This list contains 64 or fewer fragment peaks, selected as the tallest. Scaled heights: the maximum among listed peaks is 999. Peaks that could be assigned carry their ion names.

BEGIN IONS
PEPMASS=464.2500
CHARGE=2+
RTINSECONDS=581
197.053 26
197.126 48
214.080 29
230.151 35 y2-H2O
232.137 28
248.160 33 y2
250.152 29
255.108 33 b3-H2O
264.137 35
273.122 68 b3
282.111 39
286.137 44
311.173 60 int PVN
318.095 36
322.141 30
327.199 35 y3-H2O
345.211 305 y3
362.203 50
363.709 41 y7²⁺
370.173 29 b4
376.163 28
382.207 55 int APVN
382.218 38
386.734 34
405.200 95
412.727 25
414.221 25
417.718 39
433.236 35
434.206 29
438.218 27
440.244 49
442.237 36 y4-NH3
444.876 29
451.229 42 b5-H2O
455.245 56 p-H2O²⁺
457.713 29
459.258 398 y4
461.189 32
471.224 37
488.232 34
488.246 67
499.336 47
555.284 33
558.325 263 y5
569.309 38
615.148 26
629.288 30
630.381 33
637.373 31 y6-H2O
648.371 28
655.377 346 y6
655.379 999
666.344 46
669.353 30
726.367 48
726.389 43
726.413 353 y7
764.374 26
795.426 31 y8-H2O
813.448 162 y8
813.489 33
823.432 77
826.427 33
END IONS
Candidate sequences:
1. NSAPVNPTK, 99%
Modifications: none; Elemental formula: C39H66N12O14; Monoisotopic mass: 926.4821 Da; Explained intensity: 48%; Bonds covered: 7 of 8; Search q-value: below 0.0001

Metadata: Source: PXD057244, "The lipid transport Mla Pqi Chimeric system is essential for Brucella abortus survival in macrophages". Sample source (organism): Brucella abortus. Sample conditions: material: cell lysate; extract: Strep-tag affinity pull-down of MpcA (MagStrep XT beads). The protease used was trypsin. The instrument in this experiment was timsTOF Pro.